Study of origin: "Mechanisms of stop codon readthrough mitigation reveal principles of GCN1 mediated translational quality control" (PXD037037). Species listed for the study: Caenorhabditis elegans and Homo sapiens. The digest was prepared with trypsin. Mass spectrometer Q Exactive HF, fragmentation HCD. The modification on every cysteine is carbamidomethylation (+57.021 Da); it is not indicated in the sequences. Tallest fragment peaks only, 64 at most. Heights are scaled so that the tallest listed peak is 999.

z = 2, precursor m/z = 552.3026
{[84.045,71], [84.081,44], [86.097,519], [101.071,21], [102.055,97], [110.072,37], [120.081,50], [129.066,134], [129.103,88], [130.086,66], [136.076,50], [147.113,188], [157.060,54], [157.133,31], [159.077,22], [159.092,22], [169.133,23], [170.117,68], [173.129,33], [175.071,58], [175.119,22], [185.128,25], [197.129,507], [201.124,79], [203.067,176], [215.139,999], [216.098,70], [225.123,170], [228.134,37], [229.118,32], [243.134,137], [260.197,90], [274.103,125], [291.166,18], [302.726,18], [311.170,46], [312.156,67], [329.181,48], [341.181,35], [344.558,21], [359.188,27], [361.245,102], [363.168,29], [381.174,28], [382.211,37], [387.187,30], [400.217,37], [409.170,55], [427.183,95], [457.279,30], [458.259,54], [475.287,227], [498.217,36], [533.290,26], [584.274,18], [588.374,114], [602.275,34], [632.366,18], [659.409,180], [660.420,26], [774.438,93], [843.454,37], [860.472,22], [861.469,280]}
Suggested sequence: EISDAINTLK (confidence 99%)
Mods: none; Calculated monoisotopic mass: 1102.5870 Da; Share of listed intensity explained: 76%; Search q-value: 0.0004; From protein: Uncharacterized protein (C17G1.2, Q93240); Position in protein: 160-169; Stretches of unproven order: E1-I2
Marked peaks: y_1 147.11 | y_2 260.20 | y_3 361.25 | y_4 475.29 | y_5 588.37 | y_6 659.41 | y_7 774.44 | y_8 861.47 | b_2 243.13 | y_1-H2O 129.10 | y_1-NH3 130.09 | y_4-H2O 457.28 | y_4-NH3 458.26 | y_8-H2O 843.45 | b_2-H2O 225.12 | b_3-H2O 312.16 | b_4-H2O 427.18 | b_5-H2O 498.22 | a_1 102.06 | a_2 215.14 | AI-CO internal 157.13 | IS-CO internal 173.13 | SD-CO internal 175.07 | AI internal 185.13 | IS internal 201.12 | SD internal 203.07 | NT internal 216.10 | IN internal 228.13 | SDA internal 274.10 | INT-H2O internal 311.17 | INT internal 329.18 | ISDA internal 387.19 | AINT internal 400.22 | imm. E-H2O 84.05 | imm. K-NH3 84.08 | imm. L/I 86.10